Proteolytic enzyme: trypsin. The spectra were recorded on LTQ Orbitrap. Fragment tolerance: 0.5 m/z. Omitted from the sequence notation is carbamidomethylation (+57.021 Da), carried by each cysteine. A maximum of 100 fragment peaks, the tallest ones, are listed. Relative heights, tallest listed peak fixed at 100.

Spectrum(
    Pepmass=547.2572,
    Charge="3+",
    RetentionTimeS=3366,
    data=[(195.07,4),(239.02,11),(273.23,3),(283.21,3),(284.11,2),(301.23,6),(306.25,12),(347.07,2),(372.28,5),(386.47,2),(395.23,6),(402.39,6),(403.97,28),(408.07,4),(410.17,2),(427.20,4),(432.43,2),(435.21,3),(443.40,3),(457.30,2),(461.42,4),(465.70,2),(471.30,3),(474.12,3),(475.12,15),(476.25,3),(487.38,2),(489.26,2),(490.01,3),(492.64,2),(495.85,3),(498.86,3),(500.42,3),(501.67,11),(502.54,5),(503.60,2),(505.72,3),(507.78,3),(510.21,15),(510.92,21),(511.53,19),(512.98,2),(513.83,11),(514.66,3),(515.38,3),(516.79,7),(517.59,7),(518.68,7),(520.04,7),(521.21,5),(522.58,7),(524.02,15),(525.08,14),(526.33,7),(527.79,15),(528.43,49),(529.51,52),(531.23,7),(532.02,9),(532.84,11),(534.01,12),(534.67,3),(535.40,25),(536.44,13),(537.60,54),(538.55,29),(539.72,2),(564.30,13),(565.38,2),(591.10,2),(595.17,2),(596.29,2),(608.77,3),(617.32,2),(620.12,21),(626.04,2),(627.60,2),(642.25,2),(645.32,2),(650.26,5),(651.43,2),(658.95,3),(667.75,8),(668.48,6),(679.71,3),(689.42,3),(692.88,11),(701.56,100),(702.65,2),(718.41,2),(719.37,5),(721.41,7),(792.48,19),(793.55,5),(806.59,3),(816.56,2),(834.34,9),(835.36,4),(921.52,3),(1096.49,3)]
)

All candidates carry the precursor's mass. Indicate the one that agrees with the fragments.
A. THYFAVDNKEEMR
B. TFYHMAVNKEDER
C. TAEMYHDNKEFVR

Choice A, THYFAVDNKEEMR. Matched fragment ions of the b and y series: 18 for A, 2 for B and 3 for C.

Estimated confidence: very high
Ion assignments: b2 239.02, y2 306.25, y6(2+) 403.97, y3 435.21, b8(2+) 475.12, y8(2+) 510.92, y12(3+) 513.83, b4-H2O 531.23, y9-H2O(2+) or y9-NH3(2+) 537.60, y4 564.30, y4 iso1 565.38, y10(2+) or b5 620.12, b11(2+) 667.75, y11(2+) 701.56, b6 719.37, b7 834.34, b7 iso1 835.36, y7 921.52